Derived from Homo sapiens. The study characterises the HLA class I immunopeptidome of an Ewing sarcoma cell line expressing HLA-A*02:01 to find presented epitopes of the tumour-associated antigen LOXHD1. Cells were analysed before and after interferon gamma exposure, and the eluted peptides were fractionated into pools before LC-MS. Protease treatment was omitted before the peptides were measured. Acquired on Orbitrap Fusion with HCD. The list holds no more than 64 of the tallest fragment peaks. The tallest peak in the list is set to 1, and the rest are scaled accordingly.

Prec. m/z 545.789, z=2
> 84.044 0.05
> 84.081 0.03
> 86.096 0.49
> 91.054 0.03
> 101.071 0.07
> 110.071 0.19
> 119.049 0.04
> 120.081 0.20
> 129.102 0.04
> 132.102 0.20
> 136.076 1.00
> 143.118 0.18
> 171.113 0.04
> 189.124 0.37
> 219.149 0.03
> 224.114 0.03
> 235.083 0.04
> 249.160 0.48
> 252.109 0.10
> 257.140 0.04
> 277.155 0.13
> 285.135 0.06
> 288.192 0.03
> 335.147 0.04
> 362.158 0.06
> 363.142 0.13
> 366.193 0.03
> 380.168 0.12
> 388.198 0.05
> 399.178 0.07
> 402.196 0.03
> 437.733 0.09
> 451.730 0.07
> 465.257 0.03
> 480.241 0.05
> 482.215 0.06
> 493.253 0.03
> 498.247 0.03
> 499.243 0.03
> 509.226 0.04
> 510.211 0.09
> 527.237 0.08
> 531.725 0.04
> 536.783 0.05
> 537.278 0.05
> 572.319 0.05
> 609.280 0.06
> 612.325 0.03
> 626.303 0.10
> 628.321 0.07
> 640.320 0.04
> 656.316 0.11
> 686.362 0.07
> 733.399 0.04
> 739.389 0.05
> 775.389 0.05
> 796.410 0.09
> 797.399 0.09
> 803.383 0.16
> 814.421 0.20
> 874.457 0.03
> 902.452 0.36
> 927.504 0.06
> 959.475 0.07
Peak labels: 132.102 [y1 +L] | 189.124 [y2 +G] | 288.192 [y3 +V] | 572.319 [y5 +HF] | 686.362 [y6 +N] | 814.421 [y7 +Q] | 927.504 [y8 +L] | 277.155 [b2 +YL] | 656.316 [b5 +QNH] | 803.383 [b6 +F] | 402.196 [b6++] | 902.452 [b7 +V] | 451.730 [b7++] | 959.475 [b8 +G] | 480.241 [b8++] | 171.113 [y2-H2O] | 797.399 [y7-NH3] | 249.160 [a2] | 628.321 [a5] | 775.389 [a6] | 874.457 [a7] | 536.783 [precursor-H2O++] | 537.278 [precursor-NH3++] | 224.114 [int(NH-CO)] | 252.109 [int(NH)] | 257.140 [int(HF-CO)] | 285.135 [int(HF)] | 380.168 [int(QNH)] | 399.178 [int(NHF)] | 493.253 [int(LQNH)] | 498.247 [int(NHFV)] | 527.237 [int(QNHF)] | 84.044 [Imm-Q-NH3] | 86.096 [Imm-L/I] | 101.071 [Imm-Q] | 110.071 [Imm-H] | 120.081 [Imm-F] | 136.076 [Imm-Y]
Rank 1: YLQNHFVGL 99%
Mods: none
Molecular formula: C52H75N13O13
Calculated mass: 1089.5607 Da
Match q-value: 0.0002
From protein: Terminal nucleotidyltransferase 5A (TENT5A, Q96IP4)
Position in protein: 339-347
Species: Homo sapiens
Precursor neutral mass: 1089.563 Da